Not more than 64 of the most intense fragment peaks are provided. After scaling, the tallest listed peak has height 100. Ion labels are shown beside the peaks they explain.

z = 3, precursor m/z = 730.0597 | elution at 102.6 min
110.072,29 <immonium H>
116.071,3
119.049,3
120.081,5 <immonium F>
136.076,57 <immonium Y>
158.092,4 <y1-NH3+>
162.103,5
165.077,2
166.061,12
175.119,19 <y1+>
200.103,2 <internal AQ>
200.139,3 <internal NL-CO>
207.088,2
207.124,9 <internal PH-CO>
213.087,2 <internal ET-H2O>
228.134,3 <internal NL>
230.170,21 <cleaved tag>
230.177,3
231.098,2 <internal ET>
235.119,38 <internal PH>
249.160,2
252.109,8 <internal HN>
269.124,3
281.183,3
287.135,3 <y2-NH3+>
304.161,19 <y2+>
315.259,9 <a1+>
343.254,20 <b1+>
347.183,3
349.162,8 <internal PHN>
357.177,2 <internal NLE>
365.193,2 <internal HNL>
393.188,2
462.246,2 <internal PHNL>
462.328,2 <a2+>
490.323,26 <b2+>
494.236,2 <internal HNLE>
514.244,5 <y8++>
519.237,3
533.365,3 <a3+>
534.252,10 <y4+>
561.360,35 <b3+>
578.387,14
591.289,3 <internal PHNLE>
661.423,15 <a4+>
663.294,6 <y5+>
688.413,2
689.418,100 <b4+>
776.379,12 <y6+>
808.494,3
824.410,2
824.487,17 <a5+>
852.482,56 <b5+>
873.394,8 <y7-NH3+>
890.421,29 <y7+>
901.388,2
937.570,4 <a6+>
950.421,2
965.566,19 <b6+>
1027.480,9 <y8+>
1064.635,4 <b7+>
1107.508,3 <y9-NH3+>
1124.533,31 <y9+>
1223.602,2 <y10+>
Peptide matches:
- [TMT6plex]-IFAQYLVPHNLETEER [near certain]
Modifications: a TMT 6/10/11-plex tag on the N-terminus | Calculated monoisotopic mass: 2187.1527 Da | Bond coverage: 14 of 15 | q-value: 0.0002 | Taxon: Homo sapiens | Neutral mass: 2187.157 Da | Residues the ladder does not order: T13-E14

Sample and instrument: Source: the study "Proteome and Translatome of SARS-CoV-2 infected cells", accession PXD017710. Material from Homo sapiens was analysed. Sample conditions: run type: fraction series; material: cells; fraction: 5. Protease used: trypsin. Acquisition: HCD on Q Exactive HF.